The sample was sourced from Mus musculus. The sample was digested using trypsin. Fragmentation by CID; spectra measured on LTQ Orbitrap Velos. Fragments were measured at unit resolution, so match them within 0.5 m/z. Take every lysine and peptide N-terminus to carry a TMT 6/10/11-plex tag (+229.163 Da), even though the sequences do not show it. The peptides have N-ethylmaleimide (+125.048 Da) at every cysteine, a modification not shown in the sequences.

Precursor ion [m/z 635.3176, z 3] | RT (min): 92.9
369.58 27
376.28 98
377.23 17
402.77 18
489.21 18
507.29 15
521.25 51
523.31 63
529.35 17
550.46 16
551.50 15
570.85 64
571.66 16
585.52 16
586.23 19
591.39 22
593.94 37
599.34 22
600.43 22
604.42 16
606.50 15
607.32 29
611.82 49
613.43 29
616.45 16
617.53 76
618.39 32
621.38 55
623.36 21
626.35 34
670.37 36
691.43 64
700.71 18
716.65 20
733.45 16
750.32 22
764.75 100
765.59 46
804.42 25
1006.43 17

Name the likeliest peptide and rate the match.
GSDPFASDCFFK
Match confidence: 0.99

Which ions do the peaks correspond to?
y1 = 376.28, y1 M+1 = 377.23, b6^2 = 402.77, b3 = 489.21, y5^2 = 507.29, y2 = 523.31, b4 or y7^2 = 586.23, b9^2 = 617.53, y3 = 670.37, b10^2 = 691.43, b5 = 733.45, b11^2 = 764.75, b6 = 804.42, b8 = 1006.43

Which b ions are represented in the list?
b3, b5, b6, b8, b9, b10 and b11.

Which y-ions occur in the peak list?
y1, y2, y3 and y5.

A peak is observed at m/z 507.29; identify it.
m/z 507.29 is due to y5^2, that is, the last 5 residues (DCFFK), charge 2+.

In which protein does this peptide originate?
Epidermal growth factor receptor substrate 15 (Eps15, P42567), residues 649 to 660.